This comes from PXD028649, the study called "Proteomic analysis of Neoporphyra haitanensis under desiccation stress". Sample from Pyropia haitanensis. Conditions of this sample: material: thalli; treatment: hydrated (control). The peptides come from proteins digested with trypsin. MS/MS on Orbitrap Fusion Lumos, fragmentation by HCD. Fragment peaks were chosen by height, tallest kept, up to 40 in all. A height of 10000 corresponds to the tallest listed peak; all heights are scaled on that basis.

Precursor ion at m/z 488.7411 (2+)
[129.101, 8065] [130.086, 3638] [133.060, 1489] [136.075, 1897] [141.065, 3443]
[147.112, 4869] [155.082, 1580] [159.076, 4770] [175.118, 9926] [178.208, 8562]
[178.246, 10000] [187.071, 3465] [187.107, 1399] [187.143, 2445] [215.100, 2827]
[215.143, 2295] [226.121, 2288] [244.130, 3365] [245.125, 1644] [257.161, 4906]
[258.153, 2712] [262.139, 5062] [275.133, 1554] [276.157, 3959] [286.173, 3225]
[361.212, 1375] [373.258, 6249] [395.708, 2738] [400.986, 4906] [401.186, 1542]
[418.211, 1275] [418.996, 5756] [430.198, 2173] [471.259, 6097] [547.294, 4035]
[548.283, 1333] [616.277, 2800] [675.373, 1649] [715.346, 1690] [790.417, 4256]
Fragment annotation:
y1 +K: 147.112
y2 +D: 262.139
y3 +V: 361.212
y4 +W: 547.294
y5 +K: 675.373
y6 +D: 790.417
y6^2+: 395.708
b2 +GE: 187.071
b4 +DK: 430.198
b5 +W: 616.277
b6 +V: 715.346
y1-17: 130.086
y2-18: 244.130
a2: 159.076
WVD internal: 401.186
Candidates, best first:
1) GEDKWVDK	near certain
PTMs: none; Precursor error: +1.5 ppm; Share of listed intensity explained: 32%; Backbone bonds with an ion: 6 of 7; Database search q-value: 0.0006; Neutral mass: 975.468 Da; Termini: one end was not made by the enzyme